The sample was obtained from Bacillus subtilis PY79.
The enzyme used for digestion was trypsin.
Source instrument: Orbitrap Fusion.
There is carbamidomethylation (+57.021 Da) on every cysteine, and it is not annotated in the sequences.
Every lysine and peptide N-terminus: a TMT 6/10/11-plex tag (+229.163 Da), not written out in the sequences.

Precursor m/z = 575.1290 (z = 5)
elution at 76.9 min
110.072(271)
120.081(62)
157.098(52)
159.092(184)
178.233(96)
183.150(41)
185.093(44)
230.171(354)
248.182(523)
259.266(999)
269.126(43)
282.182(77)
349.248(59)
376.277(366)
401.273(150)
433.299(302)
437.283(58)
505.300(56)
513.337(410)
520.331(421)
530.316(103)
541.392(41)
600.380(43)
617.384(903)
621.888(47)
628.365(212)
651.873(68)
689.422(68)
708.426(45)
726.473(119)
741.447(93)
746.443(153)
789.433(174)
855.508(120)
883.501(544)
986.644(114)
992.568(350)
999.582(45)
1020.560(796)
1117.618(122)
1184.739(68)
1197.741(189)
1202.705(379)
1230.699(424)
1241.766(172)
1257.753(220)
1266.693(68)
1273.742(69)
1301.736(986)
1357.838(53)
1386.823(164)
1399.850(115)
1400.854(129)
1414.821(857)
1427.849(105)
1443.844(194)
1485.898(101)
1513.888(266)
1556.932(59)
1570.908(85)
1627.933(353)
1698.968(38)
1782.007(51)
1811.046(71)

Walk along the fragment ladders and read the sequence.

The 5+ precursor at m/z 575.1290 corresponds to a neutral mass of 2870.609 Da.

y ladder as read from the C-terminus, with water plus a proton (19.018) as the base:
y1 376.277: +357.259 = K(+229.16)
y2 433.299: +57.022 = G
y3 520.331: +87.032 = S
y4 617.384: +97.053 = P
y6 789.433: +172.049 = a gap (could be D + G, in either order)
Delta mass, final y ion to intact peptide (MH+): 2082.18 = a gap, not read here

Starting from a proton (1.007), the b series reads from the N-terminus:
b2 505.300: +504.293 = a gap (could be F + Q, after taking off the terminal +229.16, in either order)
b4 689.422: +184.122 = a gap (could be A + L/I, in either order)
b5 746.443: +57.021 = G
b6 883.501: +137.058 = H
b7 1020.560: +137.059 = H
b8 1117.618: +97.058 = P
b9 1230.699: +113.081 = L/I
b10 1301.736: +71.037 = A
b11 1414.821: +113.085 = L/I
b12 1513.888: +99.067 = V
b13 1570.908: +57.020 = G
b14 1627.933: +57.025 = G
b15 1698.968: +71.035 = A

Joining the ladders at b 1698.968 and y 789.433: 384.22 = a gap, not read here

These singly charged ions give only part of the sequence: {504.293}{184.122}GHHPLALVGGA{384.22}{172.049}PSGK. Each L may be isoleucine.

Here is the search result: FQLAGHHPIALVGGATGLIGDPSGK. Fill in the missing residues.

- (tmt)-FQ: calculated 504.290, observed 504.293
- LA: calculated 184.121, observed 184.122
- TGLI: calculated 384.237, observed 384.22
- GD: calculated 172.048, observed 172.049
The peptide's calculated mass is 2870.617 Da.

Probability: 99%
Ions assigned: H immonium 110.07, F immonium 120.08, int(VG) 157.10, int(PS) 185.09, cleaved tag 230.17, int(PIA) 282.18, a1 349.25, y1 376.28, y2 433.30, b2 505.30, y3 520.33, y4 617.38, b4 689.42, b5 746.44, y6 789.43, a6 855.51, b6 883.50, a7 992.57, b7 1020.56, b8 1117.62, a9 1202.71, b9 1230.70, a10 1273.74, b10 1301.74, a11 1386.82, b11 1414.82, a12 1485.90, b12 1513.89, b13 1570.91, b14 1627.93, b15 1698.97, b16-H2O 1782.01